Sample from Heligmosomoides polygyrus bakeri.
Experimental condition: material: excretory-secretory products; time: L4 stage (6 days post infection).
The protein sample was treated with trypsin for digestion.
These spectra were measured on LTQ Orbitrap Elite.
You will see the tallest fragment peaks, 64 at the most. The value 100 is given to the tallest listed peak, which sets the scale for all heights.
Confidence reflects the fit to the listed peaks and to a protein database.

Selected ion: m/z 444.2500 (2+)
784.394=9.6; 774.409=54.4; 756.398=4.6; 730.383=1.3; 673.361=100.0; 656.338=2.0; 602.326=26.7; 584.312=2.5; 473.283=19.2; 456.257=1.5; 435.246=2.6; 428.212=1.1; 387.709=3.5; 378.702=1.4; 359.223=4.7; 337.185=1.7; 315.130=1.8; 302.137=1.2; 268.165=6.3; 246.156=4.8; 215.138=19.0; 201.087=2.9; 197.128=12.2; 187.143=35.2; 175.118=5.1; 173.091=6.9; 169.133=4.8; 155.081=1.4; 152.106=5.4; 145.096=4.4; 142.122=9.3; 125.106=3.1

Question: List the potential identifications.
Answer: LTAENLAR, very high, 99%

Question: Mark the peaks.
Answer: {"175.118": "y1", "246.156": "y2", "473.283": "y4", "602.326": "y5", "673.361": "y6", "337.185": "y6^2", "774.409": "y7", "387.709": "y7^2", "215.138": "b2", "456.257": "y4-17", "584.312": "y5-18", "656.338": "y6-17", "756.398": "y7-18", "378.702": "y7-18^2", "197.128": "b2-18", "268.165": "b3-18", "187.143": "a2", "435.246": "p-18^2", "145.096": "internal-TA-28", "155.081": "internal-TA-18", "173.091": "internal-TA", "201.087": "internal-AE", "315.130": "internal-AEN", "428.212": "internal-AENL"}